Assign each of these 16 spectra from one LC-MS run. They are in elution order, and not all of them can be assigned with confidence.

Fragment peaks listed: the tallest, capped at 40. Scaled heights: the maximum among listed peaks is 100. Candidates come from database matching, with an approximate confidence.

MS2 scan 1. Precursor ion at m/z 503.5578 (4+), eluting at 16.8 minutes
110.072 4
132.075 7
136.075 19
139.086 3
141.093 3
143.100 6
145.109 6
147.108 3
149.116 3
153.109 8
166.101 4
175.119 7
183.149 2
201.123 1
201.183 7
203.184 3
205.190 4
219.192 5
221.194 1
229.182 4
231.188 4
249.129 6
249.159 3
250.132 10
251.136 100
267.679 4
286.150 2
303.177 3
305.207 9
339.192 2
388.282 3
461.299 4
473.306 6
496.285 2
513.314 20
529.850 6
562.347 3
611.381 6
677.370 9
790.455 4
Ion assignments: 175.12 [y1] | 303.18 [y2] | 513.31 [y4] | 473.31 [y5++] | 529.85 [y6++] | 611.38 [y7++] | 562.35 [b2] | 677.37 [b3] | 339.19 [b3++] | 790.46 [b4] | 286.15 [y2-NH3] | 496.29 [y4-NH3] | 136.08 [imm. Y]
Top hit: K(+304.21)EDLYLK(+304.21)PIQR (favoured); alternatively (+304.21)-KEDLYLK(+304.21)PIQR (outside chance)

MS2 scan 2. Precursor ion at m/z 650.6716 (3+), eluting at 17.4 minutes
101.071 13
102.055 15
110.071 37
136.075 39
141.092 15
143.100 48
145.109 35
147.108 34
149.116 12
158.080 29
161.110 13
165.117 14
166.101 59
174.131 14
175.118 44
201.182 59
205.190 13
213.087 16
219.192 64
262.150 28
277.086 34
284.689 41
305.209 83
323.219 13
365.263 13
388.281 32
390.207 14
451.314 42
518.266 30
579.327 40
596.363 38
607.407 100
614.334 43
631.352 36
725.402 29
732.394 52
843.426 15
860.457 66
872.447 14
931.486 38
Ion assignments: 175.12 [y1] | 262.15 [y2] | 390.21 [y3] | 518.27 [y4] | 631.35 [y5] | 732.39 [y6] | 860.46 [y7] | 931.49 [y8] | 596.36 [b2] | 725.40 [b3] | 872.45 [b4] | 614.33 [y5-NH3] | 843.43 [y7-NH3] | 101.07 [imm. Q] | 102.06 [imm. E] | 136.08 [imm. Y] | 305.21 [cleaved tag]
Top hit: K(+304.21)YEM(+15.99)FAQTLQQSR (secure)
Chemical formula: C78[13C]7H136N23[15N]O26S
Calculated monoisotopic mass: 1948.9984 Da
Backbone bonds with an ion: 11 of 12
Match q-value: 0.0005

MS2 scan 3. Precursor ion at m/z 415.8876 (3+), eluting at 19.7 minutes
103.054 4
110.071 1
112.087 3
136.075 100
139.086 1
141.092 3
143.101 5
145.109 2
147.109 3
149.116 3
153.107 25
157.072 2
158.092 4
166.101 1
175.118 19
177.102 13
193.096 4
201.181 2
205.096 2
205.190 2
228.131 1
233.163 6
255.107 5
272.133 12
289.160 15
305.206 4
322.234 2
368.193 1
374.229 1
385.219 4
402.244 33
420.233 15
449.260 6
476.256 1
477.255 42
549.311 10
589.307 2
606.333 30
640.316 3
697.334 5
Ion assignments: 175.12 [y1] | 289.16 [y2] | 402.24 [y3] | 549.31 [y4] | 606.33 [y5] | 420.23 [b1] | 477.26 [b2] | 640.32 [b3] | 697.33 [b4] | 158.09 [y1-NH3] | 272.13 [y2-NH3] | 385.22 [y3-NH3] | 589.31 [y5-NH3] | 449.26 [a2] | 177.10 [int. GF-CO] | 205.10 [int. GF] | 228.13 [int. IN] | 112.09 [imm. R-NH3] | 136.08 [imm. Y]
Top hit: (+304.21)-N(+0.98)GYGFINR (secure)
Chemical formula: C49[13C]7H84N15[15N]O16
Calculated monoisotopic mass: 1244.6456 Da
Backbone bonds with an ion: 7 of 7
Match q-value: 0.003

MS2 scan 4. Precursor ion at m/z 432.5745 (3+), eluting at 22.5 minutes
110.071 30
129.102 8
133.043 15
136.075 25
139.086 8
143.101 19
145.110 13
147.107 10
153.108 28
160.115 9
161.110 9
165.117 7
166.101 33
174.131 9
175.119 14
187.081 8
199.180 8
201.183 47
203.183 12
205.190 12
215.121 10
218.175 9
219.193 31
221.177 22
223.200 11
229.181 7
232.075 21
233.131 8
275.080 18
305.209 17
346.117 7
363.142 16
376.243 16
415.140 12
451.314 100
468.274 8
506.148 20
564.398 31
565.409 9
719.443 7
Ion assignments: 451.31 [y1] | 564.40 [y2] | 232.08 [b2] | 346.12 [b3] | 506.15 [b4] | 133.04 [imm. C(cam)]
Top hit: AC(+57.02)NC(+57.02)LLLK(+304.21) (secure)
Chemical formula: C48[13C]7H98N15[15N]O15S2
Calculated monoisotopic mass: 1294.7044 Da
Backbone bonds with an ion: 5 of 7
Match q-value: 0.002

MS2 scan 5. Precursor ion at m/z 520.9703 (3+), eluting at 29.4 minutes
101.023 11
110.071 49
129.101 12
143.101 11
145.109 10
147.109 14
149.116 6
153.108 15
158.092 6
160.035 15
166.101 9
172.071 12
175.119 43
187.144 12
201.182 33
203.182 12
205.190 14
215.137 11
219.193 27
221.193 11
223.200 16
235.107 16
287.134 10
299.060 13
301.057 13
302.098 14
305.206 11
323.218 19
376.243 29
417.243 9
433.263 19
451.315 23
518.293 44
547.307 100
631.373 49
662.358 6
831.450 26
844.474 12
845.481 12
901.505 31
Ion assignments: -
Top hit: unidentified

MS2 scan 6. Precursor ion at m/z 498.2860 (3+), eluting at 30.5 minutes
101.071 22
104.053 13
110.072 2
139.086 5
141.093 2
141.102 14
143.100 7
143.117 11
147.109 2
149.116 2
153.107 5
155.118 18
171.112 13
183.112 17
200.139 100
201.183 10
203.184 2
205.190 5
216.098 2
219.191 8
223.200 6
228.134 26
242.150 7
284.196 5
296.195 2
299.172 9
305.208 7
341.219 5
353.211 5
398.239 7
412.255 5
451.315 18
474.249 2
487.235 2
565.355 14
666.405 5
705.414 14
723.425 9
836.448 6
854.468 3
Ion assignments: 451.32 [y1] | 565.36 [y2] | 666.41 [y3] | 723.43 [y4] | 854.47 [y5] | 228.13 [b2] | 341.22 [b3] | 398.24 [b4] | 705.41 [y4-H2O] | 353.21 [y4-H2O++] | 836.45 [y5-H2O] | 200.14 [a2] | 143.12 [int. IG-CO] | 171.11 [int. IG] | 216.10 [int. TN] | 242.15 [int. LQ] | 284.20 [int. IIG] | 299.17 [int. GLQ] | 412.26 [int. IGLQ] | 101.07 [imm. Q] | 104.05 [imm. M]
Top hit: NIIGLQMGTNK(+304.21) (secure)
Chemical formula: C57[13C]7H113N18[15N]O19S
Calculated monoisotopic mass: 1491.8386 Da
Backbone bonds with an ion: 8 of 10
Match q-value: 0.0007

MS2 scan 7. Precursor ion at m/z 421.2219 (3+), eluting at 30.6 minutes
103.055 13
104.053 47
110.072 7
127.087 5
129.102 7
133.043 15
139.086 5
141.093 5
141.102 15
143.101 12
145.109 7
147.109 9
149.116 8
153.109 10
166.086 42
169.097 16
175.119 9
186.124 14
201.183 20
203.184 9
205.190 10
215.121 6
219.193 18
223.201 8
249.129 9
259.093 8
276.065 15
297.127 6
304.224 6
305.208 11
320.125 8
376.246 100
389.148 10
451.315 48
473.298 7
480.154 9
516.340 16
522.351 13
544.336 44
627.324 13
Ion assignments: 451.32 [y1] | 522.35 [y2] | 389.15 [b3] | 133.04 [imm. C(cam)]
Top hit: IC(+57.02)DFGFAK(+304.21) (uncertain)

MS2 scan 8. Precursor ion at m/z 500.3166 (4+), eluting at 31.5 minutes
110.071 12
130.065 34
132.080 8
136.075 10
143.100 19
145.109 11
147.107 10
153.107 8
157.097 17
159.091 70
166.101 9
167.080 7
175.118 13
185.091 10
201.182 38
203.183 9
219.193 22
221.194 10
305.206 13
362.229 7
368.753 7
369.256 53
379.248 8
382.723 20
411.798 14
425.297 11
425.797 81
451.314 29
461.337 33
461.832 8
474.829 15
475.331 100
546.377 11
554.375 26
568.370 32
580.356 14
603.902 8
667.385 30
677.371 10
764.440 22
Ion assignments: -
Top hit: unknown

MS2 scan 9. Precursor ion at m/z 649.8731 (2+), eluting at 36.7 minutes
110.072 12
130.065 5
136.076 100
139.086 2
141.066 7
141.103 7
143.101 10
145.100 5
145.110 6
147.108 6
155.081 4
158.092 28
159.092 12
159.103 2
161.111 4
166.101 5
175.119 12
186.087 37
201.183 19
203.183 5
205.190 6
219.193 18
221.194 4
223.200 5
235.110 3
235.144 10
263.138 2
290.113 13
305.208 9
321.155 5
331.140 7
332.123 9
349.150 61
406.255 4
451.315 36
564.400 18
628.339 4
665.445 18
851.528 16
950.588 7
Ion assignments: 451.32 [y1] | 564.40 [y2] | 665.45 [y3] | 851.53 [y4] | 950.59 [y5] | 186.09 [b2] | 349.15 [b3] | 331.14 [b3-H2O] | 332.12 [b3-NH3] | 158.09 [a2] | 321.16 [a3] | 235.14 [int. YV-CO] | 263.14 [int. YV] | 136.08 [imm. Y] | 159.09 [imm. W]
Top hit: NAYVWTLK(+304.21) (secure)
Chemical formula: C55[13C]7H95N14[15N]O15
Calculated monoisotopic mass: 1297.7337 Da
Backbone bonds with an ion: 6 of 7
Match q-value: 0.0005

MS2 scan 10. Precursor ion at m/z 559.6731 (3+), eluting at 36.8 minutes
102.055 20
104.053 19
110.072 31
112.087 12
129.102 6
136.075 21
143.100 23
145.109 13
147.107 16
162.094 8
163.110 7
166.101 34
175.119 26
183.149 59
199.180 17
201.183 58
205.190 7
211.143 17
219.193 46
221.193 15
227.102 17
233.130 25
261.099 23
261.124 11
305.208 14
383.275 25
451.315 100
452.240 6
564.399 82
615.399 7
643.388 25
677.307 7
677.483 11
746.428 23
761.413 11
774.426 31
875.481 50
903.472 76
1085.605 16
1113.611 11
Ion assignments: 451.32 [y1] | 564.40 [y2] | 677.48 [y3] | 383.28 [b3] | 643.39 [b5] | 774.43 [b6] | 903.47 [b7] | 452.24 [b7++] | 1113.61 [b9] | 199.18 [a2] | 875.48 [a7] | 1085.61 [a9] | 183.15 [int. PI-CO] | 211.14 [int. PI] | 227.10 [int. EP] | 233.13 [int. PY-CO] | 261.12 [int. PY] | 102.06 [imm. E] | 104.05 [imm. M] | 112.09 [imm. R-NH3] | 136.08 [imm. Y] | 305.21 [cleaved tag]
Top hit: LIRPYMEPILK(+304.21) (secure)
Chemical formula: C72[13C]7H133N18[15N]O18S
Calculated monoisotopic mass: 1676.0002 Da
Backbone bonds with an ion: 7 of 10
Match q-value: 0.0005

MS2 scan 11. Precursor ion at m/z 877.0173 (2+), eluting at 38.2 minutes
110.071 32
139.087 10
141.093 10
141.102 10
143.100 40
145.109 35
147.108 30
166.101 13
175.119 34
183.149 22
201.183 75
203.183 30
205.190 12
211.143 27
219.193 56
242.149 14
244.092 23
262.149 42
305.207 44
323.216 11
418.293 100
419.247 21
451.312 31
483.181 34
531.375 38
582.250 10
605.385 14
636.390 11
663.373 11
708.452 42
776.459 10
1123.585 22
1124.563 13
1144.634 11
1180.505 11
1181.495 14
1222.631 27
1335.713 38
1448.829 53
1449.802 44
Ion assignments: -
Top hit: unassigned

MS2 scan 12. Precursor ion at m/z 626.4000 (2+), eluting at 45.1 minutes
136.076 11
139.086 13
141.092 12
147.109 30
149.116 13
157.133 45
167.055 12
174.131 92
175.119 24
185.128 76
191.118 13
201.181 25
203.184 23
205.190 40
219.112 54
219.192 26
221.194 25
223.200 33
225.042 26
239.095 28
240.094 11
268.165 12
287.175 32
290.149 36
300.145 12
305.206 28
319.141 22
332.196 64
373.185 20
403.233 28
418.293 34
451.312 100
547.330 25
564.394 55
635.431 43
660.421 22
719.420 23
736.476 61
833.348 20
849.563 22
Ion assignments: 451.31 [y1] | 564.39 [y2] | 635.43 [y3] | 736.48 [y4] | 849.56 [y5] | 185.13 [b2] | 332.20 [b3] | 403.23 [b4] | 157.13 [a2] | 290.15 [int. AFA]
Top hit: IAFAITAIK(+304.21) (secure)
Chemical formula: C53[13C]7H102N13[15N]O14
Calculated monoisotopic mass: 1250.7905 Da
Backbone bonds with an ion: 7 of 8
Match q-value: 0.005

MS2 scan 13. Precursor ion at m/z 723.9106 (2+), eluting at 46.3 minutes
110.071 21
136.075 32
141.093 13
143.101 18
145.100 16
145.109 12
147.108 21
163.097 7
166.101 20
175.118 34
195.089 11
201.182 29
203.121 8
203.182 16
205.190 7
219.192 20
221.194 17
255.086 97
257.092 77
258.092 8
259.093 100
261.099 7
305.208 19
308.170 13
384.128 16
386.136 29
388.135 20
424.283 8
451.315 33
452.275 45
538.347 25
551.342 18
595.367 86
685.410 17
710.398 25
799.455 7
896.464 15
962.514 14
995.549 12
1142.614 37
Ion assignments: 175.12 [y1] | 538.35 [y4] | 595.37 [y5] | 710.40 [y6] | 896.46 [y7] | 995.55 [y8] | 452.28 [b1] | 551.34 [b2] | 1142.61 [b7-NH3] | 424.28 [a1] | 308.17 [int. GHL] | 110.07 [imm. H]
Top hit: (+304.21)-FVWN(+0.98)GHLLR (secure)
Chemical formula: C62[13C]7H103N18[15N]O15
Calculated monoisotopic mass: 1445.8086 Da
Backbone bonds with an ion: 6 of 8
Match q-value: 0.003

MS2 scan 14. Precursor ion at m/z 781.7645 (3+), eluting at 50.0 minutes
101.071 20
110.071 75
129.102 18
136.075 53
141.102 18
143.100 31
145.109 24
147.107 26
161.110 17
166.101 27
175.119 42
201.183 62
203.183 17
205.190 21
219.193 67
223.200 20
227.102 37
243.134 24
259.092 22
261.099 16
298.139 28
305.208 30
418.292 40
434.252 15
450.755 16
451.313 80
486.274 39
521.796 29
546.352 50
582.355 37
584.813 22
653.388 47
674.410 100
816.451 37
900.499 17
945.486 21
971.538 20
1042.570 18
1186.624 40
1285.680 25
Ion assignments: -
Top hit: unidentified

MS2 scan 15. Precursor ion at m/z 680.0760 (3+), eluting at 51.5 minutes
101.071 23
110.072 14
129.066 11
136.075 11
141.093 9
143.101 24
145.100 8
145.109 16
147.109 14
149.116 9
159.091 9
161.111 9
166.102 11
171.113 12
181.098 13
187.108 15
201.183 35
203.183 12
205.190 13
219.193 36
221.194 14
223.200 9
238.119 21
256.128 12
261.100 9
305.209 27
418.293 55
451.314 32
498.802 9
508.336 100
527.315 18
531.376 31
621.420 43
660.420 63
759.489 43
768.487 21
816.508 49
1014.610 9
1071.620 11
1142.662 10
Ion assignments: -
Top hit: unassigned

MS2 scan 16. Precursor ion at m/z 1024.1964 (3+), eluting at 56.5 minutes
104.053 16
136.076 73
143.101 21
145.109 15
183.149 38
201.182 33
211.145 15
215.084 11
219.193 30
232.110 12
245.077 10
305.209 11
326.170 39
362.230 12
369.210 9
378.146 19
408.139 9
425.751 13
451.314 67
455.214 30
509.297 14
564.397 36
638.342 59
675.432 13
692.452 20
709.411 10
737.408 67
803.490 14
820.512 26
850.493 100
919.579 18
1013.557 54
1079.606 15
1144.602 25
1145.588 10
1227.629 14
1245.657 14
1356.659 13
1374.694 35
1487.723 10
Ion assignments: -
Top hit: not identified

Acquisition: Proteins were digested with trypsin. These spectra were measured on Q Exactive.